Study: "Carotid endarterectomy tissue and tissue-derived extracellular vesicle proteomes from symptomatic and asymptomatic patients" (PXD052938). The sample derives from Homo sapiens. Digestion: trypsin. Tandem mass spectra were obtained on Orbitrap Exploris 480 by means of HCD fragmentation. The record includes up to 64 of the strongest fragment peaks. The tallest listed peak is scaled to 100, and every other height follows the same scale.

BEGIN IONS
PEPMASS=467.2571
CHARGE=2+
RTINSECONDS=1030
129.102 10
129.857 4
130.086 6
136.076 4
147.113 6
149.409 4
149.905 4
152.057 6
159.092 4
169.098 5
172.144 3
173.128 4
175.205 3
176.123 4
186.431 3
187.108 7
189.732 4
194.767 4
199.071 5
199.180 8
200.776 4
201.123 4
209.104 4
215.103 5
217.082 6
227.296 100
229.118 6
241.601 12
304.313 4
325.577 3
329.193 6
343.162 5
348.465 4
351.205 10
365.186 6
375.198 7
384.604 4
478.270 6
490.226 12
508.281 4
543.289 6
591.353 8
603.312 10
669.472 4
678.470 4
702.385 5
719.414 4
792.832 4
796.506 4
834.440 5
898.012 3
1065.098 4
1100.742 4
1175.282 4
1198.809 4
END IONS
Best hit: VDQIIM(+15.99)AK
Conf.: 99%
PTMs: oxidation on M6 | Chemical formula: C40H72N10O13S | Calculated mass: 932.5001 Da | Precursor error: -0.5 ppm | Intensity explained: 20% | Cleavages seen: 6 of 7 | Protein: T-complex protein 1 subunit theta (CCT8, P50990) | Species: Homo sapiens | Neutral mass: 932.500 Da
Fragment annotation: 129.102 is y1-H2O, 591.353 is y5, 187.108 is a2, 147.113 is y1, 478.270 is y4, 130.086 is y1-NH3, 365.186 is y3, 702.385 is y6-NH3, 834.440 is y7, 215.103 is b2, 343.162 is b3, 719.414 is y6, 201.123 is y2-NH3